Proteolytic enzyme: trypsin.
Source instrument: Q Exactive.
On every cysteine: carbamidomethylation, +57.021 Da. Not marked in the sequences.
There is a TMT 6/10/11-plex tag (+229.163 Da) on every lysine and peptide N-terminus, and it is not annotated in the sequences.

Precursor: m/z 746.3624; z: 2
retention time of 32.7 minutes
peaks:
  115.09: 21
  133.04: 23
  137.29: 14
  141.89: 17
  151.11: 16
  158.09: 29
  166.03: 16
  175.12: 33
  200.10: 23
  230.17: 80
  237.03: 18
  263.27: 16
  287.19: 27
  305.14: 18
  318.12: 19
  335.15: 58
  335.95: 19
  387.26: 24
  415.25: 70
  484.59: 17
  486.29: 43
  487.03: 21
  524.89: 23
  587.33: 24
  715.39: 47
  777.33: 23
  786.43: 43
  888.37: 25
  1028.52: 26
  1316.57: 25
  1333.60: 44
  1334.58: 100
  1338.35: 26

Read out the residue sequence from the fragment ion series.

The precursor at m/z 746.3624 with charge 2+ has a neutral mass of 1490.710 Da.

Reading the y ions from the C-terminus, with water plus a proton (19.018) as the start:
y1 175.12: +156.10 = R
y2 335.15: +160.03 = C(+57.02)
y ion 777.33: +442.18 = a gap, not read here
The whole peptide (MH+) lies 714.39 above the last y ion, matching a gap, not read here

b ladder, read from the N-terminal end, beginning with a proton (1.007):
b1 287.19: +286.18 = G with the terminal +229.16
b2 415.25: +128.06 = Q
b3 486.29: +71.04 = A
b4 587.33: +101.04 = T
b5 715.39: +128.06 = Q
b6 786.43: +71.04 = A
b8 1028.52: +242.09 = maybe N + Q; order not shown
(MH+ - H2O) less the final b ion: 445.19 = a gap, not read here

Given the precursor mass, the b ion at 1028.52 and the y ion at 335.15 break bonds that are 129.05 apart: E

These singly charged ions give only part of the sequence: GQATQA[242.09 Da]ECR.

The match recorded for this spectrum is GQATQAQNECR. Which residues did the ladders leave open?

Gap 242.09 -> QN (242.102)
Calculated mass 1490.710 Da; observed 1490.710 Da.

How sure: 0.99
What each peak is: 230.17 whole tag | 415.25 b2 | 335.15 y2 | 715.39 b5 | 786.43 b6 | 486.29 b3 | 175.12 y1 | 158.09 y1-NH3 | 287.19 b1 | 1028.52 b8 | 888.37 y7-NH3 | 587.33 b4 | 387.26 a2 | 133.04 immonium C(cam) | 200.10 internal QA | 777.33 y6 | 318.12 y2-NH3